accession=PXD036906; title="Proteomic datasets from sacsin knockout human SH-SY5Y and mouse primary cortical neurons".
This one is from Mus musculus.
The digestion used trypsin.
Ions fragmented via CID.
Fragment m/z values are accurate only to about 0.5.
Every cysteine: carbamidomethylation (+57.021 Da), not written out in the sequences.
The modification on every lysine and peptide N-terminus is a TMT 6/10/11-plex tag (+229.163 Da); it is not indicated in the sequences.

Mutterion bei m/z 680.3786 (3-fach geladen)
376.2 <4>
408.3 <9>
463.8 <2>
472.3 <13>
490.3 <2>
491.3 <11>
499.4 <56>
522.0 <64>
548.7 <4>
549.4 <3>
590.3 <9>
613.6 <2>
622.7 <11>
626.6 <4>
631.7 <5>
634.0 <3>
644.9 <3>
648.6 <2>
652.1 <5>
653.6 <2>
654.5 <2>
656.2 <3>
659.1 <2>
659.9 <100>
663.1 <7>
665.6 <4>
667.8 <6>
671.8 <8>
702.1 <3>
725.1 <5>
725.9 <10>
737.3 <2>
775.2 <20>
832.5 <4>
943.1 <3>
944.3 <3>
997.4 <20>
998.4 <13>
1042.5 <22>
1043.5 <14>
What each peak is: 376.2 is y1 +K; 491.3 is y2 +D; 590.3 is y3 +V; 737.3 is y4 +F; 997.4 is y6 +PY; 499.4 is y6 2+; 548.7 is y7 2+ +V; 408.3 is b5 2+; 472.3 is b6 2+ +Q; 1042.5 is b7 +V; 522.0 is b7 2+; 775.2 is b11 2+; 998.4 is y6 isotope; 1043.5 is b7 isotope
Call: ETQNLQVPYFVDK
Probability correct: 99%
Molecular formula: C88[13C]8H149N19[15N]2O27 | Calculated mass: 2038.1141 Da | Intensity explained: 56% | Backbone bonds with an ion: 7 of 12 | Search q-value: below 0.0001 | Protein's organism: Mus musculus | Precursor neutral mass: 2038.114 Da | Order not fixed by the main ion series: E1-L5, P8-Y9